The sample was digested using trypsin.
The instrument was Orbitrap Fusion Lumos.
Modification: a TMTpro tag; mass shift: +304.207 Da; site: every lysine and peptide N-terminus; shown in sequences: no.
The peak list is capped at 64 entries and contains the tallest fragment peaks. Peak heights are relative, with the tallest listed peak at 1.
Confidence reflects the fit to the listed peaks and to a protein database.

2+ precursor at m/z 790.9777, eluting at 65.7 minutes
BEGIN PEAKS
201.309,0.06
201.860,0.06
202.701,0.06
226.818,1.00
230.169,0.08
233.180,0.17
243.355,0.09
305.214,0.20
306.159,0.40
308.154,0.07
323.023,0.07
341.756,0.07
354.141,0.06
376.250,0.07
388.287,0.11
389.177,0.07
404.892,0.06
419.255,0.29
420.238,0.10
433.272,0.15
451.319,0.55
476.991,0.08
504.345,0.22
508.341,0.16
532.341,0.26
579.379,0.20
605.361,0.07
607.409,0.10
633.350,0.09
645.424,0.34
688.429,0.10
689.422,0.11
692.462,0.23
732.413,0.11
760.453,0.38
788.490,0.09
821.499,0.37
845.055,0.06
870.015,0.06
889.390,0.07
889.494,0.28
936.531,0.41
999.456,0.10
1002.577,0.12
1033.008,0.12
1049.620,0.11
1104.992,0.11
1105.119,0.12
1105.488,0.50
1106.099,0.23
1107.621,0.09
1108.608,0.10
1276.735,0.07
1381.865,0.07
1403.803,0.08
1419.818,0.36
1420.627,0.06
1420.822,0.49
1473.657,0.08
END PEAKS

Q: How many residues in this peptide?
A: Its length is 8 residues.

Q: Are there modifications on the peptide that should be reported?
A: Yes. What should be reported: deamidation on N4.

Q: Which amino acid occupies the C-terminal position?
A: K = lysine.

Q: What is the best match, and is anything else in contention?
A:
1) NILN[Deamidated]ELQK (firm, 99%)

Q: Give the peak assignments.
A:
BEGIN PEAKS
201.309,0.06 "?"
201.860,0.06 "?"
202.701,0.06 "?"
226.818,1.00 "?"
230.169,0.08 "?"
233.180,0.17 "?"
243.355,0.09 "?"
305.214,0.20 "cleaved tag"
306.159,0.40 "?"
308.154,0.07 "?"
323.023,0.07 "?"
341.756,0.07 "?"
354.141,0.06 "?"
376.250,0.07 "?"
388.287,0.11 "?"
389.177,0.07 "?"
404.892,0.06 "?"
419.255,0.29 "b1"
420.238,0.10 "?"
433.272,0.15 "?"
451.319,0.55 "y1"
476.991,0.08 "?"
504.345,0.22 "a2"
508.341,0.16 "?"
532.341,0.26 "b2"
579.379,0.20 "y2"
605.361,0.07 "?"
607.409,0.10 "?"
633.350,0.09 "?"
645.424,0.34 "b3"
688.429,0.10 "?"
689.422,0.11 "?"
692.462,0.23 "y3"
732.413,0.11 "?"
760.453,0.38 "b4"
788.490,0.09 "?"
821.499,0.37 "y4"
845.055,0.06 "?"
870.015,0.06 "?"
889.390,0.07 "?"
889.494,0.28 "b5"
936.531,0.41 "y5"
999.456,0.10 "?"
1002.577,0.12 "b6"
1033.008,0.12 "?"
1049.620,0.11 "y6"
1104.992,0.11 "?"
1105.119,0.12 "?"
1105.488,0.50 "?"
1106.099,0.23 "?"
1107.621,0.09 "?"
1108.608,0.10 "?"
1276.735,0.07 "?"
1381.865,0.07 "?"
1403.803,0.08 "?"
1419.818,0.36 "?"
1420.627,0.06 "?"
1420.822,0.49 "?"
1473.657,0.08 "?"
END PEAKS

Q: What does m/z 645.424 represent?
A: m/z 645.424 is due to b3, that is, the first 3 residues (NIL), charge 1+.

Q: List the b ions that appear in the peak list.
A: b1, b2, b3, b4, b5 and b6.

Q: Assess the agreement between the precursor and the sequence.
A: Calc. m/z 790.9788, error -1.4 ppm.

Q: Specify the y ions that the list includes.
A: y1, y2, y3, y4, y5 and y6.